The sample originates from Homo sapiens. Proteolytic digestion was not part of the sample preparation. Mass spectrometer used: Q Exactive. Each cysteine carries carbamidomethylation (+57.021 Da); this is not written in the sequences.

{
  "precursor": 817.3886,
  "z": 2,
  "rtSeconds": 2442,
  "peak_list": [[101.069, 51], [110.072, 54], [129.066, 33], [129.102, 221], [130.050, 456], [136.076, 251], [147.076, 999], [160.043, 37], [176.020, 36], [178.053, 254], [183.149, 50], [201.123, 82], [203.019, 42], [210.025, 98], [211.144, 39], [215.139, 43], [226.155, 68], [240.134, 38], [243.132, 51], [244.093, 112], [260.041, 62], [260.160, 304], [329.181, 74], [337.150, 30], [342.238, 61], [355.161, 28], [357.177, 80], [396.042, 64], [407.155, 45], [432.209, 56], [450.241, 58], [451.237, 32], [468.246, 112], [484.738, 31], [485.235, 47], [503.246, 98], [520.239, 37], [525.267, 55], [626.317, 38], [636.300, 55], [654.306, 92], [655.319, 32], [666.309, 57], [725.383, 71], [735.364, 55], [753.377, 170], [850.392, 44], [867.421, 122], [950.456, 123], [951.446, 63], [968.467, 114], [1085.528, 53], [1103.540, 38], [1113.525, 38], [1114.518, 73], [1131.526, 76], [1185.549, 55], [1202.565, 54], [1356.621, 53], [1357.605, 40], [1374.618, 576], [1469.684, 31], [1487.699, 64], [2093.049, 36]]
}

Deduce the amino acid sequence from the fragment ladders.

With a charge of 2+, the precursor at m/z 817.3886 amounts to 1632.763 Da as a neutral molecule.

y ladder, starting at 19.018 for water plus a proton, read from the C-terminus:
y1 147.076: +128.058 = Q
y2 260.160: +113.084 = L/I
y4 432.209: +172.049 = maybe D + G; order not shown
y5 503.246: +71.037 = A
y6 666.309: +163.063 = Y
Subtracting the last y ion from MH+: 967.46 = a stretch that the mass alone does not identify

With a proton (1.007) as the starting point, the b ladder from the N-terminus reads:
b ion 355.161: +354.154 = a stretch that the mass alone does not identify
b ion 468.246: +113.085 = L/I
b ion 525.267: +57.021 = G
b ion 654.306: +129.039 = E
b ion 753.377: +99.071 = V
b ion 867.421: +114.044 = N
b ion 968.467: +101.046 = T
b ion 1131.526: +163.059 = Y
b ion 1202.565: +71.039 = A
b ion 1374.618: +172.053 = maybe D + G; order not shown
b ion 1487.699: +113.081 = L/I
Last b -> MH+ - H2O (whole peptide): 128.06 = Q

Sequence with mass gaps: {354.154}LGEVNTYA{172.053}LQ. I and L are not distinguished.

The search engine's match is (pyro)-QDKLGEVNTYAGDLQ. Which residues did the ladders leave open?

354.154 Da is (pyro)-QDK, whose residues add up to 354.154.
172.053 Da is GD, whose residues add up to 172.048.
Peptide mass: 1632.763 Da (calculated).

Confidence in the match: 0.99
Annotation: 147.076 y1; 260.160 y2; 432.209 y4; 503.246 y5; 666.309 y6; 355.161 b3; 468.246 b4; 525.267 b5; 654.306 b6; 753.377 b7; 867.421 b8; 968.467 b9; 484.738 b9(2+); 1131.526 b10; 1202.565 b11; 1374.618 b13; 1487.699 b14; 129.066 y1-18; 130.050 y1-17; 243.132 y2-17; 357.177 y3-18; 485.235 y5-18; 337.150 b3-18; 636.300 b6-18; 735.364 b7-18; 850.392 b8-17; 950.456 b9-18; 951.446 b9-17; 1113.525 b10-18; 1185.549 b11-17; 1469.684 b14-18; 626.317 a6; 725.383 a7; 1103.540 a10; 244.093 int(AGD); 407.155 int(YAGD); 136.076 imm(Y)